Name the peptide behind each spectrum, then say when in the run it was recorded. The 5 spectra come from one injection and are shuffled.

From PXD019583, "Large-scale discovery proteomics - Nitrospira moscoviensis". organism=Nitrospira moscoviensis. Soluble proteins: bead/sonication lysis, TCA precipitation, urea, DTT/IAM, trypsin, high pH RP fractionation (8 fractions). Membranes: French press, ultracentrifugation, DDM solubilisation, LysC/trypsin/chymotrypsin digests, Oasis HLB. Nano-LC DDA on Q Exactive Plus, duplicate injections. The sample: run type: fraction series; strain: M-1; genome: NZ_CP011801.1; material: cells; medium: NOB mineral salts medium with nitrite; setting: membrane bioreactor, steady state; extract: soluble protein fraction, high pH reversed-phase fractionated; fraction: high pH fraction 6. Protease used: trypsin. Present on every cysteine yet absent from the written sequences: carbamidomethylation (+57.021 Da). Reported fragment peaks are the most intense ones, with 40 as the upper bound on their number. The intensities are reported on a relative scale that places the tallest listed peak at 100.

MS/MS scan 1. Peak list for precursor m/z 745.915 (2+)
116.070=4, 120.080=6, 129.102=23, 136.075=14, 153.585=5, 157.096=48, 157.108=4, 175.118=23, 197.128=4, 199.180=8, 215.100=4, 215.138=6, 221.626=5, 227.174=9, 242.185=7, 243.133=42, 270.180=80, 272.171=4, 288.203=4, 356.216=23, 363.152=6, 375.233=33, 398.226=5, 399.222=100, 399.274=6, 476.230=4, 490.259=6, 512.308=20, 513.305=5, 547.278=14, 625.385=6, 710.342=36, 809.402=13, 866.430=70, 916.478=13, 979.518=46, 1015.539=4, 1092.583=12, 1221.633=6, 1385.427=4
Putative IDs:
1. [Carbamyl]-LLEIIGVYGDSLR: 90%
Fragment annotation: 129.10 [a(1)]; 136.08 [Y immonium]; 157.10 [b(1)]; 157.11 [y(1)-H2O]; 175.12 [y(1)]; 199.18 [II-CO internal]; 215.14 [LE-CO internal]; 227.17 [II internal]; 242.19 [a(2)]; 243.13 [LE internal]; 270.18 [b(2)]; 288.20 [y(2)]; 356.22 [LEI internal]; 375.23 [y(3)]; 399.22 [b(3)]; 490.26 [y(4)]; 512.31 [b(4)]; 547.28 [y(5)]; 625.39 [b(5)]; 710.34 [y(6)]; 809.40 [y(7)]; 866.43 [y(8)]; 979.52 [y(9)]; 1092.58 [y(10)]; 1221.63 [y(11)]
Eluted at 107.8 min

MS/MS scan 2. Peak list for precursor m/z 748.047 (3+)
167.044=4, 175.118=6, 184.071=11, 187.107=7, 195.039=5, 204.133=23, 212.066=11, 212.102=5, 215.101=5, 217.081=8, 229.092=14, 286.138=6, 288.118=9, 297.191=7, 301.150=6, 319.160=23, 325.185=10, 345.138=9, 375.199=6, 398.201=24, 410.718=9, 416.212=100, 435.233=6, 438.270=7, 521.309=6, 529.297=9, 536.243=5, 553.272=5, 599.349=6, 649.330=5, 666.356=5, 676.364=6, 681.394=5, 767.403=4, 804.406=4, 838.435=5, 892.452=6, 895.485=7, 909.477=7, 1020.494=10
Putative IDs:
1. NNPGGLLTAAVDVSEQFLPN[Deamidated]GK: 99%
Fragment annotation: 187.11 [y(2)-NH3]; 204.13 [y(2)]; 212.07 [b(2)-NH3]; 212.10 [NP internal]; 215.10 [VD internal]; 217.08 [SE internal]; 229.09 [b(2)]; 286.14 [AVD internal]; 301.15 [y(3)-H2O]; 319.16 [y(3)]; 325.19 [PGGL internal]; 345.14 [SEQ internal]; 398.20 [y(4)-H2O]; 416.21 [y(4)]; 438.27 [PGGLL internal]; 529.30 [y(5)]; 536.24 [b(6)-NH3]; 553.27 [b(6)]; 649.33 [b(7)-NH3]; 666.36 [b(7)]; 676.36 [y(6)]; 767.40 [b(8)]; 838.44 [b(9)]; 892.45 [b(10)-NH3]; 909.48 [b(10)]; 1020.49 [y(9)]
Eluted at 103.6 min

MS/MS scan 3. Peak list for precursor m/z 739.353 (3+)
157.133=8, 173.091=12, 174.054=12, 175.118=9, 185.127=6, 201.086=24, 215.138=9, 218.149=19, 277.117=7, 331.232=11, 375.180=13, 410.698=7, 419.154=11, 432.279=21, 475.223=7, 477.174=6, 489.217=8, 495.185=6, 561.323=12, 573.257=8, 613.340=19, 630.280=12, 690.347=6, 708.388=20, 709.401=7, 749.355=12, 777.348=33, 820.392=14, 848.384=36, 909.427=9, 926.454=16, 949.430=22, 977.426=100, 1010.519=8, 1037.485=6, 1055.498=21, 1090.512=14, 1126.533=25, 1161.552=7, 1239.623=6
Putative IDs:
1. TARDEGFAELAEW[Dioxidation]FETLAK: 90%
Fragment annotation: 157.13 [LA-CO internal]; 173.09 [b(2)]; 185.13 [LA internal]; 201.09 [AE internal]; 215.14 [TL internal]; 218.15 [y(2)]; 277.12 [FE internal]; 331.23 [y(3)]; 419.15 [AEW[Dioxidation] internal]; 432.28 [y(4)]; 477.17 [EW[Dioxidation]F-H2O internal]; 489.22 [b(9)++]; 495.19 [EW[Dioxidation]F internal]; 561.32 [y(5)]; 573.26 [b(5)]; 630.28 [b(6)]; 708.39 [y(6)]; 749.36 [a(7)]; 777.35 [b(7)]; 820.39 [a(8)]; 848.38 [b(8)]; 909.43 [y(7)-NH3]; 926.45 [y(7)]; 949.43 [a(9)]; 977.43 [b(9)]; 1037.49 [y(8)-H2O]; 1055.50 [y(8)]; 1090.51 [b(10)]; 1126.53 [y(9)]; 1161.55 [b(11)]; 1239.62 [y(10)]
Eluted at 103.2 min

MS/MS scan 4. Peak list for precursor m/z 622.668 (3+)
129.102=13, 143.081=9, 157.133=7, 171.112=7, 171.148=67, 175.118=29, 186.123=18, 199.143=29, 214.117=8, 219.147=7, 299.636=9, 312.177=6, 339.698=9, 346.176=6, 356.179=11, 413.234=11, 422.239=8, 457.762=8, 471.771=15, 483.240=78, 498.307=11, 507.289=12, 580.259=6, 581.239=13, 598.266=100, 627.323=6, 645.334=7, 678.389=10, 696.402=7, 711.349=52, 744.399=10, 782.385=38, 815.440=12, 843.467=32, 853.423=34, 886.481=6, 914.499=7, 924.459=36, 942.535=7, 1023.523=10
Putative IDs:
1. VVGKNPTFVAAALN[Deamidated]GNHR: 98%
Fragment annotation: 143.08 [AA internal]; 171.11 [VA internal]; 171.15 [a(2)]; 175.12 [y(1)]; 186.12 [GK internal]; 199.14 [b(2)]; 214.12 [AAA internal]; 299.64 [y(5)++]; 312.18 [y(2)]; 339.70 [b(7)-H2O++]; 346.18 [PTF internal]; 356.18 [y(6)++]; 413.23 [b(8)-H2O++]; 422.24 [b(8)++]; 471.77 [b(9)++]; 483.24 [y(4)]; 507.29 [b(10)++]; 581.24 [y(5)-NH3]; 598.27 [y(5)]; 627.32 [y(12)-H2O++]; 678.39 [b(7)-H2O]; 696.40 [b(7)]; 711.35 [y(6)]; 782.39 [y(7)]; 843.47 [b(8)]; 853.42 [y(8)]; 924.46 [y(9)]; 942.54 [b(9)]; 1023.52 [y(10)]
Eluted at 38.6 min

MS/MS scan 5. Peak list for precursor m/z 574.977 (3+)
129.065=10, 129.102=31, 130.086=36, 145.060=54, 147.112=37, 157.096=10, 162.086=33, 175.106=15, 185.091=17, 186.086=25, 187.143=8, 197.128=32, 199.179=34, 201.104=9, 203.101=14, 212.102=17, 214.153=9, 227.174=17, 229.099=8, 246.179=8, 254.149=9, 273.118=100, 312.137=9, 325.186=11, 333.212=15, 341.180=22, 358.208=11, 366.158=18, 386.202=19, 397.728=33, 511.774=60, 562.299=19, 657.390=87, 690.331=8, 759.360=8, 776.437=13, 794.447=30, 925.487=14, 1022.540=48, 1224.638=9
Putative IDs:
1. SGQLITTPMHPNISVK: 99%
Fragment annotation: 129.10 [y(1)-H2O]; 130.09 [y(1)-NH3]; 145.06 [b(2)]; 147.11 [y(1)]; 175.11 [TT-CO internal]; 185.09 [TT-H2O internal]; 186.09 [GQ internal]; 199.18 [LI-CO internal]; 201.10 [PM-CO internal]; 203.10 [TT internal]; 212.10 [PN internal]; 227.17 [LI internal]; 229.10 [PM internal]; 246.18 [y(2)]; 273.12 [b(3)]; 325.19 [PNI internal]; 333.21 [y(3)]; 358.21 [a(4)]; 366.16 [PMH internal]; 386.20 [b(4)]; 397.73 [y(7)++]; 511.77 [y(9)++]; 562.30 [y(10)++]; 657.39 [y(6)]; 776.44 [y(7)-H2O]; 794.45 [y(7)]; 925.49 [y(8)]; 1022.54 [y(9)]; 1224.64 [y(11)]
Eluted at 50.0 min